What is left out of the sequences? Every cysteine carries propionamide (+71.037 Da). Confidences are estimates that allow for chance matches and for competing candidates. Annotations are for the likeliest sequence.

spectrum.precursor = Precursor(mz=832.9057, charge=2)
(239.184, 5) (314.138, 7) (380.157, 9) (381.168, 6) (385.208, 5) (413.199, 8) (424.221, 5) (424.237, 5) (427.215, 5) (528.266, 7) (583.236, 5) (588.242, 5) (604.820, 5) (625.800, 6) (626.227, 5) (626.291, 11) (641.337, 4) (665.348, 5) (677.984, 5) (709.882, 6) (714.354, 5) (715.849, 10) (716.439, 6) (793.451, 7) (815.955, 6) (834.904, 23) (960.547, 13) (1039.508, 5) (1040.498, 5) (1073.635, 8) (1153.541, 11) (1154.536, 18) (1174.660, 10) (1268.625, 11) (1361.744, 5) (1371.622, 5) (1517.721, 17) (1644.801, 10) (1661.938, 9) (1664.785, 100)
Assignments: y(5) at 665.348; y(6) at 793.451; y(8) at 1039.508; y(9) at 1154.536; y(11) 2+ at 715.849; y(12) at 1517.721; b(5) at 626.291; b(11) at 1371.622; y(10)-NH3 2+ at 625.800; b(3)-H2O at 380.157; prec at 1664.785
Possible sequences:
1. FSYIDMDKELEFK	99%
PTMs: none | Formula: C77H113N15O24S | Precursor mass error: +9.9 ppm | Explained intensity: 48% | Bond coverage: 7 of 12 | From protein: Vacuolar protein sorting-associated protein 8 homolog (VPS8, Q8N3P4) | Protein's organism: Homo sapiens | Residues the ladder does not order: Y3-I4, M6-D7, E9-E11, F12-K13

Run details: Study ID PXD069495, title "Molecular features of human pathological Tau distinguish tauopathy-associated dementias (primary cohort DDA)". The sample analysed here came from Homo sapiens. Sample details: material: cerebral cortex; clinical group: chronic traumatic encephalopathy; extract: sarkosyl-insoluble fraction. Enzyme used for proteolysis: trypsin. The instrument used was timsTOF Pro.